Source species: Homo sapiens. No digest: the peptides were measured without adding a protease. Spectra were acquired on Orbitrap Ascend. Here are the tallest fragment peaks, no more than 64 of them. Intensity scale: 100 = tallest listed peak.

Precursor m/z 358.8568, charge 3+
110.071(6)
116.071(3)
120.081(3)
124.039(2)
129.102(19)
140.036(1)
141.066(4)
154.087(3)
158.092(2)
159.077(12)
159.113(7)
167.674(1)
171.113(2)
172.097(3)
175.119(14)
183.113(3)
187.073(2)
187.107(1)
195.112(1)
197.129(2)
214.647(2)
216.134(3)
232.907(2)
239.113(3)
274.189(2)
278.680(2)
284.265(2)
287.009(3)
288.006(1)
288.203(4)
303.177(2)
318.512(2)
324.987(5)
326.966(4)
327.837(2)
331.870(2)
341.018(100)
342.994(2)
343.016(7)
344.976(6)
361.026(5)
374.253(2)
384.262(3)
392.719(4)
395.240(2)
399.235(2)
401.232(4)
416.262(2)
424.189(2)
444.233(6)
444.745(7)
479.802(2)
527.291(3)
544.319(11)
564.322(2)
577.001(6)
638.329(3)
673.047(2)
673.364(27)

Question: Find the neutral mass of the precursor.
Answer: Mass (neutral) 1073.549 Da, computed as (m/z − 1.00728) × 3.

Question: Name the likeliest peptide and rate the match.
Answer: DASKEQQLR
ID confidence: confident

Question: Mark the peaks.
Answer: [(673.364, "y5"), (175.119, "y1"), (159.077, "a2"), (544.319, "y4"), (444.745, "y7^2+"), (392.719, "y6-17^2+"), (401.232, "y6^2+"), (288.203, "y2"), (527.291, "y4-17"), (158.092, "y1-17"), (416.262, "y3"), (399.235, "y3-17"), (187.073, "b2")]

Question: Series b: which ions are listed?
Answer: b2.

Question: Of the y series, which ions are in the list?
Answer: y1, y2, y3, y4, y5, y6 and y7.

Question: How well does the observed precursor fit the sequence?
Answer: Calc. m/z 358.8561, error +1.9 ppm.